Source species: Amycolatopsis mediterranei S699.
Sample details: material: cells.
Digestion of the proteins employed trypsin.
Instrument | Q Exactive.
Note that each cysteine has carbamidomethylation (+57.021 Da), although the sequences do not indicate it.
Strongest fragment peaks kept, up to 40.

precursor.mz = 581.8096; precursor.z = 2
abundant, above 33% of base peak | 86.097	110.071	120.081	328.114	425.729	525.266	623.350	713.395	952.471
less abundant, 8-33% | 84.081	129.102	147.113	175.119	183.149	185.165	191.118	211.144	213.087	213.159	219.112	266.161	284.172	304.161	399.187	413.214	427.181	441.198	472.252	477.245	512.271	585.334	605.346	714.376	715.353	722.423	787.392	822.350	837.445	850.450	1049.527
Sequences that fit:
* LPDDVPIEHK	0.99
Chemical formula: C52H83N13O17
Monoisotopic mass: 1161.6030 Da
Precursor error: +1.4 ppm
Explained intensity: 66%
Source protein: Protein translocase subunit SecA (secA, A0A9R0UD92)
Residues: 626-635
Protein's organism: Amycolatopsis mediterranei
Neutral mass: 1161.605 Da
Stretches of unproven order: P6-I7
What each peak is: 84.081 imm(K-NH3), 86.097 imm(L/I), 110.071 imm(H), 129.102 y1-H2O, 147.113 y1, 183.149 a2, 211.144 b2, 213.087 internal PD, 266.161 y2-H2O, 284.172 y2, 328.114 internal PDD, 413.214 y3, 427.181 internal PDDV, 441.198 b4, 477.245 internal PIEH, 525.266 y9^2, 605.346 y5-H2O, 623.350 y5, 722.423 y6, 837.445 y7, 952.471 y8, 1049.527 y9